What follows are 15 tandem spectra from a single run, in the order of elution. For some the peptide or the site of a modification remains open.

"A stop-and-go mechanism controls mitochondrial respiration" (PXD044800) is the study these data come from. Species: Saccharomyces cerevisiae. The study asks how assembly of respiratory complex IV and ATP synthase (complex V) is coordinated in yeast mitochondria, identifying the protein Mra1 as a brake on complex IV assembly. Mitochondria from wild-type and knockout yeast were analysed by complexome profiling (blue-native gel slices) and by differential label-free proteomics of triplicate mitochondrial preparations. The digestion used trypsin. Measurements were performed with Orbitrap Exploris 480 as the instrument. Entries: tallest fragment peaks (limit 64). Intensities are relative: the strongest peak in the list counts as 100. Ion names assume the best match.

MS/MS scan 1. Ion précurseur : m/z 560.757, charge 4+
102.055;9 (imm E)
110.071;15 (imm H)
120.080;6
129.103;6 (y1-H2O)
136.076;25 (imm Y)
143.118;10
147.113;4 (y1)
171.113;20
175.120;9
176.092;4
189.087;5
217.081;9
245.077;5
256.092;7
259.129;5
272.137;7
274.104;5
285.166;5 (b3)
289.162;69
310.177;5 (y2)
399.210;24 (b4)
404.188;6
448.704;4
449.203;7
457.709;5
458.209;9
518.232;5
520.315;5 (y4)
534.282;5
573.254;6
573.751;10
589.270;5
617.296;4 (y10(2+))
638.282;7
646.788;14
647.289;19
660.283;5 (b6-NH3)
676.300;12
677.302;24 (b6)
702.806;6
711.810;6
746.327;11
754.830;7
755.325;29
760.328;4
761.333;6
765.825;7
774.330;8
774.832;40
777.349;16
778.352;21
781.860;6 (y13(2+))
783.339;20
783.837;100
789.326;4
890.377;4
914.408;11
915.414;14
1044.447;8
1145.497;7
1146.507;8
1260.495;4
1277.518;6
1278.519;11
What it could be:
1. RGANYDAEEM(ox)AHDDKPLYK selected as M+1 [75%]

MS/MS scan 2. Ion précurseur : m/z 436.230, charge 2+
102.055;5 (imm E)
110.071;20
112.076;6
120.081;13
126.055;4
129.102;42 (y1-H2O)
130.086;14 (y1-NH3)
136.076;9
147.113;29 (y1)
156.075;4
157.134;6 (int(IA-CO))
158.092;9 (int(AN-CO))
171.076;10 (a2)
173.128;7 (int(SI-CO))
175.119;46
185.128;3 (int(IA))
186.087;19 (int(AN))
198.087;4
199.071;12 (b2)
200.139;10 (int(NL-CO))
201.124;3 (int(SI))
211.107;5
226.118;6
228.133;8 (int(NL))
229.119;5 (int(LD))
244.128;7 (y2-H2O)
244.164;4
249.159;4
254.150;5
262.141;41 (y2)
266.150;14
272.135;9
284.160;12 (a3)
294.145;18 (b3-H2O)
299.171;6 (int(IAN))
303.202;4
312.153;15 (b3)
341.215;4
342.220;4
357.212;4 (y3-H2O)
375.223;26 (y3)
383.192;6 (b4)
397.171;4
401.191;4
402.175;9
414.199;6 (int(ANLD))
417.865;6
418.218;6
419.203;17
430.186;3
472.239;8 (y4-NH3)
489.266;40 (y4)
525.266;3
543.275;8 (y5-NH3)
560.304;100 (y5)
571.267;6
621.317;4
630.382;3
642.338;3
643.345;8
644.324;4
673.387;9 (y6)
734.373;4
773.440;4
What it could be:
1. (pyro)-ESIANLDK [75%]

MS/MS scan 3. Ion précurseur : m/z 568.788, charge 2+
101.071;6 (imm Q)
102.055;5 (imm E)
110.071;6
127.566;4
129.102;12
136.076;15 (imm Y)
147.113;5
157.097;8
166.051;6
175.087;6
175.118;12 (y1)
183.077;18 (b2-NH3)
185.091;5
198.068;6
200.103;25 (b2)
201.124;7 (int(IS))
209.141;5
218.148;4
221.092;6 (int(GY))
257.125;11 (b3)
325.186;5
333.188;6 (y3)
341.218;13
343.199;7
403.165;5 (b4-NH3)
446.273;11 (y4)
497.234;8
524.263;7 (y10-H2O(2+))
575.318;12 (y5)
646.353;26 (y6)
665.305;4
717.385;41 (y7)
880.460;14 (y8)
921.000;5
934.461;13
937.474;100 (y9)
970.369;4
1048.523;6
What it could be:
1. AQGYAAEISAR [99%]
Explained intensity: 72%
Protein's organism: Saccharomyces cerevisiae
Order not shown by the fragments: A1-Q2, S9-A10

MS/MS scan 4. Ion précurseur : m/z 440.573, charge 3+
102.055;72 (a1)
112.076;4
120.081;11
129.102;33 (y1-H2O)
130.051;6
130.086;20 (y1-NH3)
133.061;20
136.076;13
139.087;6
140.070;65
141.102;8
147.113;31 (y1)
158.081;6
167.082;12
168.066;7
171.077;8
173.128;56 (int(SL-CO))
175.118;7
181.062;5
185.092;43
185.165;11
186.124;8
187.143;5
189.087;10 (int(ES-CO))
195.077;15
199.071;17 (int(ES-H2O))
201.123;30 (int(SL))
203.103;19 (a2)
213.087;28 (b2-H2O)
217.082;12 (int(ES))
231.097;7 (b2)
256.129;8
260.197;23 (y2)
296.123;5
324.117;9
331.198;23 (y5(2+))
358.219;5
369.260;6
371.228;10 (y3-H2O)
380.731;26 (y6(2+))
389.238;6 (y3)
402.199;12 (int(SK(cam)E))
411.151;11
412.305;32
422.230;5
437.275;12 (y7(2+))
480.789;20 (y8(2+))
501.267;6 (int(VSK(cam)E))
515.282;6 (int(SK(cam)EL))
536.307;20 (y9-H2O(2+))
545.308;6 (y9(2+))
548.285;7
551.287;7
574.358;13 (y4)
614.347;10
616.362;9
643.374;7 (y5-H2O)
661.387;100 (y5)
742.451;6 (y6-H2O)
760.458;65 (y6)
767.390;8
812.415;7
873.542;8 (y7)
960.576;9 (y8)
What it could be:
1. ETESLVSK(cam)ELK [90%]
Explained intensity: 65%
Protein's organism: Saccharomyces cerevisiae
Order not shown by the fragments: E1-T2

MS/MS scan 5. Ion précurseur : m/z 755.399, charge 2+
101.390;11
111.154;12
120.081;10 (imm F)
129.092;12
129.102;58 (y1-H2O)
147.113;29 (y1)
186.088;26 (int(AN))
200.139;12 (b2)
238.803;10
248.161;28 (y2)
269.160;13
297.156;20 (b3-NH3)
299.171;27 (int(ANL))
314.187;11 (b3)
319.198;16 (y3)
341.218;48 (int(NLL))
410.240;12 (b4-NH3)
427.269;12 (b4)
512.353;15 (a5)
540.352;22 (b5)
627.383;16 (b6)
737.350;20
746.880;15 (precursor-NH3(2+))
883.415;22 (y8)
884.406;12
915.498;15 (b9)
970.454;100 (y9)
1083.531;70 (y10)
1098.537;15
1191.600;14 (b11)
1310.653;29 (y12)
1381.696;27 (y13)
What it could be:
1. KANLLSSSNFEATK [99%]
Explained intensity: 86%
Protein's organism: Saccharomyces cerevisiae
Order not shown by the fragments: S7-N9, F10-E11

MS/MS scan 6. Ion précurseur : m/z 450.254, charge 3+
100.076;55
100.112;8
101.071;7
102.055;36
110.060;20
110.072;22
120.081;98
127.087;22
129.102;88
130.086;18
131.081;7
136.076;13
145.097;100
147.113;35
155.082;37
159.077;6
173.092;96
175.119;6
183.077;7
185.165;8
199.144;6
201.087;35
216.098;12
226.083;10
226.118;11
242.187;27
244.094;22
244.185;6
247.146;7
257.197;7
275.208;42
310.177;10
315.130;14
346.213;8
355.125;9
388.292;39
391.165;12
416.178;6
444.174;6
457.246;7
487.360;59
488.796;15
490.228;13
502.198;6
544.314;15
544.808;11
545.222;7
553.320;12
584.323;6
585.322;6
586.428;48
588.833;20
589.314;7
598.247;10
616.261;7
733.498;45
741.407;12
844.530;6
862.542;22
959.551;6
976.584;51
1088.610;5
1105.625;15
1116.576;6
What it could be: unidentified

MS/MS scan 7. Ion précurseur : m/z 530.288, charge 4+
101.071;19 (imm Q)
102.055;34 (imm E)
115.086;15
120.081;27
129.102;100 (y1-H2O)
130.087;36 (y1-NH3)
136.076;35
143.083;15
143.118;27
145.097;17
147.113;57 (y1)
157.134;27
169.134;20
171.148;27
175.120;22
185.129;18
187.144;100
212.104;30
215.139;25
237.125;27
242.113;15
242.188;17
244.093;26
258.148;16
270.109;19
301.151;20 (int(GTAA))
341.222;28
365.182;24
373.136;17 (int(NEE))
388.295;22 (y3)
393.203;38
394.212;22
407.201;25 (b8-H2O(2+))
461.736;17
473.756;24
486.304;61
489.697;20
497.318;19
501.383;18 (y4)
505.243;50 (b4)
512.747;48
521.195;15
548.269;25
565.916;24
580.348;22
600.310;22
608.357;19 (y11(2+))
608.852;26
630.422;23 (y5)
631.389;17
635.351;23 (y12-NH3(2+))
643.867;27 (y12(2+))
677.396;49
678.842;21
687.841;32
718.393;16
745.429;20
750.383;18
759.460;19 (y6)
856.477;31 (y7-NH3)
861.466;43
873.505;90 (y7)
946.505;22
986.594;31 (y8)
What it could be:
1. KTM(ox)QPGTAAGTAINEEILKK selected as M+1 [98%]
Explained intensity: 35%
Protein's organism: Saccharomyces cerevisiae
Order not shown by the fragments: K1-Q4, P5-A8, G10-A12, L18-K19

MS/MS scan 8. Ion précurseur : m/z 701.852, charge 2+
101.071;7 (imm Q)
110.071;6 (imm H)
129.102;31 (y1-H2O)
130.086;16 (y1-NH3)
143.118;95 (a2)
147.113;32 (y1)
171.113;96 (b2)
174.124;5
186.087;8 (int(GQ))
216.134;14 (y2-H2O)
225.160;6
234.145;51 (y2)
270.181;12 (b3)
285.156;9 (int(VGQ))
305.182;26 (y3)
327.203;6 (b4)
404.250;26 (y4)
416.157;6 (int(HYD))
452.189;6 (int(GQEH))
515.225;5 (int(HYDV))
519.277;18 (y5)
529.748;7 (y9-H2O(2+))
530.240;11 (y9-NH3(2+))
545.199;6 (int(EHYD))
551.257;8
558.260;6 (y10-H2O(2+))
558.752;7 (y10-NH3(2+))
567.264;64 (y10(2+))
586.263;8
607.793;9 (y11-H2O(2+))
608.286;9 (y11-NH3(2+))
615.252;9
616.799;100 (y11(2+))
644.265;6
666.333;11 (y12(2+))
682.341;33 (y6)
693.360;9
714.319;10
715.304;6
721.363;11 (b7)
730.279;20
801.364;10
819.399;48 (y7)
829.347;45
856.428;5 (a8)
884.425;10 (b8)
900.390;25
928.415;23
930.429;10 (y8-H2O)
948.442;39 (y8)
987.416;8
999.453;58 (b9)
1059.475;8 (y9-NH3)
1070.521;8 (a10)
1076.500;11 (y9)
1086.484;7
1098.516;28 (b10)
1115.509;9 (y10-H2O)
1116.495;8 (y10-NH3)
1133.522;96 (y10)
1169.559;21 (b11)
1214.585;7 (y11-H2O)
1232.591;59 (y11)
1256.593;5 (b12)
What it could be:
1. AVVGQEHYDVASK [99%]
Explained intensity: 85%
Protein's organism: Saccharomyces cerevisiae
Order not shown by the fragments: none

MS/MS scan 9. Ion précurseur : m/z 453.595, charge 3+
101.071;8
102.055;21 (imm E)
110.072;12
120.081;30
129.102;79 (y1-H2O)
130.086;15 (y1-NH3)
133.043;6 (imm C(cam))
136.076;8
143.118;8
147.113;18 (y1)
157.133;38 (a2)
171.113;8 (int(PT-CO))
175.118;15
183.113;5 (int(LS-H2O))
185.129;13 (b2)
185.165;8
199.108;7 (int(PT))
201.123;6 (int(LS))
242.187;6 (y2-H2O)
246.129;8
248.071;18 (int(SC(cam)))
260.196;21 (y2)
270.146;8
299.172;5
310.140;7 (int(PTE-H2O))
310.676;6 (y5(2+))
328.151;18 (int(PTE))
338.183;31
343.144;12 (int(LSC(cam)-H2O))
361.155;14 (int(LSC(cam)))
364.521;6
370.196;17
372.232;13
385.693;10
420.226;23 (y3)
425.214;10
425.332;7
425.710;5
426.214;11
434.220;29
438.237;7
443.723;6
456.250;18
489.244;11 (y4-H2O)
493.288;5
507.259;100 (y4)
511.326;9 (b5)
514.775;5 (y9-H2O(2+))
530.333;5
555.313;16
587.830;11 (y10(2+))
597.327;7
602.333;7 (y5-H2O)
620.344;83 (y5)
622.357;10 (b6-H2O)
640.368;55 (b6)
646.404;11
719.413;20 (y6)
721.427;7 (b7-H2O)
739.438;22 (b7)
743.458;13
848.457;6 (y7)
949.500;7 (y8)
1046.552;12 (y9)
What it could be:
1. ALKPTEVLSC(cam)LK [99%]
Explained intensity: 68%
Protein's organism: Saccharomyces cerevisiae
Order not shown by the fragments: A1-L2

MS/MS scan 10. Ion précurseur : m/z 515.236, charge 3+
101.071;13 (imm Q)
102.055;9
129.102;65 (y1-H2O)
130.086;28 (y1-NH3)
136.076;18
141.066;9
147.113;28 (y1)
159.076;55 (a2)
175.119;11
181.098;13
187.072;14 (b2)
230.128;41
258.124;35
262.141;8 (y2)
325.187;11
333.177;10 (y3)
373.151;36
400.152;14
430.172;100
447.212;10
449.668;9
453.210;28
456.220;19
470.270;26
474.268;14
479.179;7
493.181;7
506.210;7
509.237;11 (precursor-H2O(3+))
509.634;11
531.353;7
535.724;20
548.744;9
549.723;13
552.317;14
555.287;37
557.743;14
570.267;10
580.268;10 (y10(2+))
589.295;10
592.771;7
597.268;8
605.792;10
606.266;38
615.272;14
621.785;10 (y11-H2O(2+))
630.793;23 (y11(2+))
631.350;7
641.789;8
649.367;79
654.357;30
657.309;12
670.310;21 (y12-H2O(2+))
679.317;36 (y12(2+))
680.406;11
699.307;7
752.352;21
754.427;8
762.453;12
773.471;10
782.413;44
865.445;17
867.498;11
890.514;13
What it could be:
1. DAPTFQESALIADK with a calcium ion in place of two protons (+37.947 Da) (unlocalised) [40%]

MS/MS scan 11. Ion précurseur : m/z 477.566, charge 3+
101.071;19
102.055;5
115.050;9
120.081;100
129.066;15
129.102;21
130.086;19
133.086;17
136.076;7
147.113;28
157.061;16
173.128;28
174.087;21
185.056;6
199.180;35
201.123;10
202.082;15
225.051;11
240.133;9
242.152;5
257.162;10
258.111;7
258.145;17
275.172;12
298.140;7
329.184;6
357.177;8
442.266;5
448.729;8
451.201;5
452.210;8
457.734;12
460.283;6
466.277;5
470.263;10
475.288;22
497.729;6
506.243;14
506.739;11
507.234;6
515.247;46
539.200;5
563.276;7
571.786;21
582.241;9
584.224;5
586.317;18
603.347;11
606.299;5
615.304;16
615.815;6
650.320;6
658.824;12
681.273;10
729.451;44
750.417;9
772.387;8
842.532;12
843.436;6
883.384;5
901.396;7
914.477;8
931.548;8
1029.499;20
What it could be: none found

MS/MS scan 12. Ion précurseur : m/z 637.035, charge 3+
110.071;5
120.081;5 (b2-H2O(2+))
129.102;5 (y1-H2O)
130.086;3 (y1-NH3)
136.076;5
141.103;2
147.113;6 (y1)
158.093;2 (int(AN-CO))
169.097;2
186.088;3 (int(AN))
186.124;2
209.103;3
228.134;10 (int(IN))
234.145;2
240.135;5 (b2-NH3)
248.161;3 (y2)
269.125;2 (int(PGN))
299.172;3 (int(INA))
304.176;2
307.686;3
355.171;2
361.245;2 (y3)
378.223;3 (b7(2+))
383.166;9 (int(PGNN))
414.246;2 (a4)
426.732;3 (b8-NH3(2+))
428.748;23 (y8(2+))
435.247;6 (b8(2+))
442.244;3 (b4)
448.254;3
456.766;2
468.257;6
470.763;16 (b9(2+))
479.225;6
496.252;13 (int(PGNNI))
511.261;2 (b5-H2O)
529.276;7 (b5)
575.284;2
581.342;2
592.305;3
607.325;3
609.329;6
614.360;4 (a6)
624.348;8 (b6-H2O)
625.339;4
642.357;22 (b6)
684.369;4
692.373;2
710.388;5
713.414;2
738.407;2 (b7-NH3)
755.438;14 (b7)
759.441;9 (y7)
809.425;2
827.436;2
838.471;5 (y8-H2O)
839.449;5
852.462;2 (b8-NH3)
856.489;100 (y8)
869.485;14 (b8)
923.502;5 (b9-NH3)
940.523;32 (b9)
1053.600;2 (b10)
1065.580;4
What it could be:
1. AK(cam)ANSIINAIPGNNILTK [60%]
2. (cam)-AKANSIINAIPGNNILTK [10%]

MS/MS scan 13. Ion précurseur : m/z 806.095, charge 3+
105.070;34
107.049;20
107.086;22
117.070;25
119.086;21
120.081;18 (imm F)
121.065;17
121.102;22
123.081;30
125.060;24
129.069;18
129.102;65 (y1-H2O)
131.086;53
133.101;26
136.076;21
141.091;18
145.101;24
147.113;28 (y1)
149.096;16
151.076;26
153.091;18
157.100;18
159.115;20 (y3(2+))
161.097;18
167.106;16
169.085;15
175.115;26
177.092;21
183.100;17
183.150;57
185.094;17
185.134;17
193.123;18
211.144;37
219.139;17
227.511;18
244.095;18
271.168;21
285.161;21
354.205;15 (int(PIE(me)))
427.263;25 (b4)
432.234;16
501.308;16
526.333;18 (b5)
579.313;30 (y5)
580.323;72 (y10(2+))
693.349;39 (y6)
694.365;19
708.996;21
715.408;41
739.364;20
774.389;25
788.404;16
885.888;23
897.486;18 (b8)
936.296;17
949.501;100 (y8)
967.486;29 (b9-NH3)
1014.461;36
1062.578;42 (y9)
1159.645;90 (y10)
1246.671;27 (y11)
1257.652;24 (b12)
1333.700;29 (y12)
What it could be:
1. LKNAVQNESVSSPIE(me)LNFDAVK [85%]
Explained intensity: 39%
Protein's organism: Saccharomyces cerevisiae
Order not shown by the fragments: L1-A4, Q6-E8, S9-V10, E15-L16, F18-D19, A20-V21

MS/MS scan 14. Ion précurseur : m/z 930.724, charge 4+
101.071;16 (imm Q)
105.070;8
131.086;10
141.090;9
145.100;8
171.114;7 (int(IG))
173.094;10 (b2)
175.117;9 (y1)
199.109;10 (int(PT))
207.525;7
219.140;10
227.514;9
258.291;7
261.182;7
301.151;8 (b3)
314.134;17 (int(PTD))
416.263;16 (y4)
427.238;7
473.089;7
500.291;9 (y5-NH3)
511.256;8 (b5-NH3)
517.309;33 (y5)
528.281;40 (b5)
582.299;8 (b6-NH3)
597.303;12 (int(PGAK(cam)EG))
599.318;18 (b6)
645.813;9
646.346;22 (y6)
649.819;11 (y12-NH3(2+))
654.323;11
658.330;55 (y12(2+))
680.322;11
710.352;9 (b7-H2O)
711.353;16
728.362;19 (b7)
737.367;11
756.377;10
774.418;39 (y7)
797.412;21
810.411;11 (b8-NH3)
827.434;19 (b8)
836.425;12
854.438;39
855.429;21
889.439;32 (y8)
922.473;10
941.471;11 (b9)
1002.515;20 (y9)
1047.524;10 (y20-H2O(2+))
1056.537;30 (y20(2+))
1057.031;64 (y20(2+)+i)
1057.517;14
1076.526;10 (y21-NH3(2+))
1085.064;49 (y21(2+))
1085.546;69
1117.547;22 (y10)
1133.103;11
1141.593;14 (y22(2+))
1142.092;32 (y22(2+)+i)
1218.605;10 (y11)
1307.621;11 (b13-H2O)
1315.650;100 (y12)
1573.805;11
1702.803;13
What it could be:
1. TAQNLAEVNGPETLIGPGAK(cam)EGTVPTDLDQETGLAR [55%]
2. TAQNLAEVNGPETLIGPGAKE(cam)GTVPTDLDQETGLAR [10%]

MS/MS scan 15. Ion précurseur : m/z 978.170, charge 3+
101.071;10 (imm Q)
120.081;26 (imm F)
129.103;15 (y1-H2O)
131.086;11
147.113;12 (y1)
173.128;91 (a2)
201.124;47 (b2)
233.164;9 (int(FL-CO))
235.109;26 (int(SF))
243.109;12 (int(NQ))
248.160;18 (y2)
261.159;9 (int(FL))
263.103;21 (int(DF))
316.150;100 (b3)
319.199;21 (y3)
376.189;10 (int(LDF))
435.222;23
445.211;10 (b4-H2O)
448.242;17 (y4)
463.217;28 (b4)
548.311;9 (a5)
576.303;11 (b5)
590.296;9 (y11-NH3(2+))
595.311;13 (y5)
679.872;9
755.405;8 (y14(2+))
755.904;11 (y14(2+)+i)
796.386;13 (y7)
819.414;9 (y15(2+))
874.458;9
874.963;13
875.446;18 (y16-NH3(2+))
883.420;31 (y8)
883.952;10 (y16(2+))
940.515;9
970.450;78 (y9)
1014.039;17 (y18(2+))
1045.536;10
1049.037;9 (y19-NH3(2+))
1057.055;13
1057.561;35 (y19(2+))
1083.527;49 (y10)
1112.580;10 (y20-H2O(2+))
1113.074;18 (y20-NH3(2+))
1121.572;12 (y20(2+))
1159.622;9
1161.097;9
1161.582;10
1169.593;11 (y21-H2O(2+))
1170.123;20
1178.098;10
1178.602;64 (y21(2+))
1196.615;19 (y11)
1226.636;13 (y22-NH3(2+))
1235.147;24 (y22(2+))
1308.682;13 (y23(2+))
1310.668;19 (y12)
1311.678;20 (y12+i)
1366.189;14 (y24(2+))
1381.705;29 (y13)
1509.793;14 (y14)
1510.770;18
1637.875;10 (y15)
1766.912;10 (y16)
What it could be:
1. SLDFLNQSFIQ(deam)QKANLLSSSNFEATK selected as M+1 [65%]
2. SLDFLNQSFIQQ(deam)KANLLSSSNFEATK selected as M+1 [20%]
Protein's organism: Saccharomyces cerevisiae